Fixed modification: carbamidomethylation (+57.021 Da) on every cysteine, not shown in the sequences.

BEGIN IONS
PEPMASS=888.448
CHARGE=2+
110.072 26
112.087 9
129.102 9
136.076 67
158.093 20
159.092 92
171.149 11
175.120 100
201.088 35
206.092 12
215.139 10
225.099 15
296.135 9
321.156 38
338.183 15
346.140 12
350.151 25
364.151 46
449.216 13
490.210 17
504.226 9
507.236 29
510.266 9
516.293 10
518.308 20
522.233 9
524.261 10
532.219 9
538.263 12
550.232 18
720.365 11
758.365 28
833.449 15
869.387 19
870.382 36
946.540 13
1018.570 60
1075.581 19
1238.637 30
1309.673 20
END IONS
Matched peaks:
ion	m/z
y1	175.12
y4	518.31
y6	720.37
y7	833.45
y8	946.54
y9	1075.58
y10	1238.64
y11	1309.67
b5	538.26
y1-NH3	158.09
b4-H2O	449.22
a2	215.14
a5	510.27
internal-SHA	296.14
internal-ISH	338.18
internal-AYE-H2O	346.14
internal-AYE	364.15
immonium H	110.07
immonium R-NH3	112.09
immonium Y	136.08
Best candidate: EISHAYEILSDSQKR
Reliability: 99%
PTMs: none | Molecular formula: C76H122N22O27 | Calculated monoisotopic mass: 1774.8850 Da | Matched intensity: 49% | Bond coverage: 8 of 14 | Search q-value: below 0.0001 | Protein match: DnaJ family protein (NCU07414, Q7S1F9) | Organism: Neurospora crassa | Neutral mass: 1774.881 Da | Residues the ladder does not order: E1-H4, S10-D11, S12-K14

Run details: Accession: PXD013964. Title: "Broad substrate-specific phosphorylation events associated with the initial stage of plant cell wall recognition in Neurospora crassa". The sample was prepared from Neurospora crassa. Digest: trypsin. The measurements were made on Q Exactive.